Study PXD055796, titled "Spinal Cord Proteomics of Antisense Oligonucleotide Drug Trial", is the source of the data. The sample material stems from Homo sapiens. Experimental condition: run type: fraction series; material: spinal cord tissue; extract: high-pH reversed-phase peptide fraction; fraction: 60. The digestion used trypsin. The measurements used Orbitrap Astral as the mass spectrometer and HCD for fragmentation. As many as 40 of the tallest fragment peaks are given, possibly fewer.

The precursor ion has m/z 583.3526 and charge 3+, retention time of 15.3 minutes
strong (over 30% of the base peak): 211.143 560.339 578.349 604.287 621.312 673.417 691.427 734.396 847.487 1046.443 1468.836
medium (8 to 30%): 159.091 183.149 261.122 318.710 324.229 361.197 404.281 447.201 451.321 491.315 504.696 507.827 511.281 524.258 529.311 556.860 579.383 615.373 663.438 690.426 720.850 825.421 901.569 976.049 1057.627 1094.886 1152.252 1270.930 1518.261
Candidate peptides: {"(tmtpro)-VSSLPLLLPYWR": "near certain"}
Formula: C79[13C]7H135N17[15N]2O19
Calculated mass: 1747.0357 Da
Precursor error: +0.1 ppm
Intensity explained: 67%
Bond coverage: 9 of 11
Protein match: Isoamyl acetate-hydrolyzing esterase 1 homolog (IAH1, Q2TAA2)
Position in protein: 220-231
Precursor neutral mass: 1747.036 Da
Identified fragments: 159.091 is imm(W), 183.149 is int LP-CO, 211.143 is int LP, 261.122 is int PY, 324.229 is int LPL, 361.197 is y2+, 404.281 is b1+, 447.201 is int PYW, 491.315 is b2+, 524.258 is y3+, 529.311 is y8++, 560.339 is b3-H2O+, 578.349 is b3+, 604.287 is y4-NH3+, 621.312 is y4+, 663.438 is a4+, 673.417 is b4-H2O+, 691.427 is b4+, 734.396 is y5+, 847.487 is y6+, 901.569 is b6+, 1057.627 is y8+